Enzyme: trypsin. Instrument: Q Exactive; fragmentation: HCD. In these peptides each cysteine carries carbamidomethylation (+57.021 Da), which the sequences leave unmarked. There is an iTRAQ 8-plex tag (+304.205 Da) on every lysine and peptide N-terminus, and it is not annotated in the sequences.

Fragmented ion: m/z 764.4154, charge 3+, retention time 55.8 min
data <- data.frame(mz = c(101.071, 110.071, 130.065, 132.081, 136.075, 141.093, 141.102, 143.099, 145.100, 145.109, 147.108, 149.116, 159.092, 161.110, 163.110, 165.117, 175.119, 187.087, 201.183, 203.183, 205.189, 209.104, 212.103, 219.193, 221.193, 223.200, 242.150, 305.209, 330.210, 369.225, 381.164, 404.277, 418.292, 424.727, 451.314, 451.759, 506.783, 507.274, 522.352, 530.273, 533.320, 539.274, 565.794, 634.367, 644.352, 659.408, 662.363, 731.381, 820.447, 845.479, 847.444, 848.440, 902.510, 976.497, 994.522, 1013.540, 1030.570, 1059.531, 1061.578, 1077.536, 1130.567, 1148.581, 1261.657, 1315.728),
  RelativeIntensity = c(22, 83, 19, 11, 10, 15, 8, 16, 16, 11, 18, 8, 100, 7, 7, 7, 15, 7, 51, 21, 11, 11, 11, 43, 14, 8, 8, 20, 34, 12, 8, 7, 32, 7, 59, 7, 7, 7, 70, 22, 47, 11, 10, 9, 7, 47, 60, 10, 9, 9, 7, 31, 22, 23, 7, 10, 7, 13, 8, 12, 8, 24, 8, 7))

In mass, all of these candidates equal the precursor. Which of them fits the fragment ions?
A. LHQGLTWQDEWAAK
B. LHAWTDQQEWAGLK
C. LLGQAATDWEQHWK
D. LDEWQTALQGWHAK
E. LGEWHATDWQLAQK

It's D: LDEWQTALQGWHAK. Number of matched b and y ions: 3 for A, 2 for B, 4 for C, 17 for D and 2 for E.

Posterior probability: 0.99
Annotation:
y(1)+ 451.314
y(2)+ 522.352
y(3)+ 659.408
y(3)++ 330.210
y(4)+ 845.479
y(5)+ 902.510
y(5)++ 451.759
y(6)+ 1030.570
y(9)+ 1315.728
b(1)+ 418.292
b(2)+ 533.320
b(3)+ 662.363
b(4)+ 848.440
b(5)+ 976.497
b(6)+ 1077.536
b(7)+ 1148.581
b(8)+ 1261.657
y(6)-NH3+ 1013.540
y(6)-NH3++ 507.274
b(3)-H2O+ 644.352
b(6)-H2O+ 1059.531
b(7)-H2O+ 1130.567
a(3)+ 634.367
a(4)+ 820.447
int. HA 209.104
int. LQ 242.150
int. GWH 381.164
Q immonium 101.071
H immonium 110.071
W immonium 159.092
whole tag 305.209